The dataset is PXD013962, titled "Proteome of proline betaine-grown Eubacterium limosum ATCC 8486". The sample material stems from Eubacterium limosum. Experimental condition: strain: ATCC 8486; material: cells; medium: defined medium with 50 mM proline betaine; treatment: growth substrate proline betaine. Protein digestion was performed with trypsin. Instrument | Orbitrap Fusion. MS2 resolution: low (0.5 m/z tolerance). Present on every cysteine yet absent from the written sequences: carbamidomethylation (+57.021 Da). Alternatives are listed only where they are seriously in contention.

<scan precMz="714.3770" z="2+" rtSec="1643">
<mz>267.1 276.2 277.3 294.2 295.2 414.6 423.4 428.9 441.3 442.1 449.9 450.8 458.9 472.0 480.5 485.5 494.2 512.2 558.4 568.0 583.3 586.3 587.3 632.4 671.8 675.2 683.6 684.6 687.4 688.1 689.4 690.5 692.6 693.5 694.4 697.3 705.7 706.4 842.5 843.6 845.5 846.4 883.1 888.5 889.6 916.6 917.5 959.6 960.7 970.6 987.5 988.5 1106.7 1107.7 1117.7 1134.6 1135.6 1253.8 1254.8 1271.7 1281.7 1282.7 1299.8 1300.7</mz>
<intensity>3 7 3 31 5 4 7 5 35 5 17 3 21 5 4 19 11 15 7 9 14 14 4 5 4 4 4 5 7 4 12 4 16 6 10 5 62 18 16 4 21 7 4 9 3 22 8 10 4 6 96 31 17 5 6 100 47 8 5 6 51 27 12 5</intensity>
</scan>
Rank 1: RTNTIMQAAFFK - secure
PTMs: none | Formula: C64H102N18O17S | Theoretical neutral mass: 1426.7391 Da | Precursor error: +0.2 ppm
Fragment annotation: [(276.2, "y2-18"), (294.2, "y2"), (441.3, "y3"), (442.1, "y3 isotope"), (449.9, "b8-18^2"), (458.9, "b8^2"), (494.2, "y4-18 or b9^2"), (512.2, "y4"), (558.4, "a5"), (568.0, "b10^2"), (583.3, "y5"), (586.3, "b5"), (587.3, "b5 isotope"), (689.4, "a6"), (694.4, "y6-17"), (705.7, "p-18^2"), (842.5, "y7"), (843.6, "y7 isotope"), (845.5, "b7"), (846.4, "b7 isotope"), (888.5, "a8"), (916.6, "b8"), (917.5, "b8 isotope"), (970.6, "b9-17"), (987.5, "b9"), (988.5, "b9 isotope"), (1117.7, "b10-17"), (1134.6, "b10"), (1135.6, "b10 isotope"), (1271.7, "y11"), (1281.7, "b11"), (1282.7, "b11 isotope")]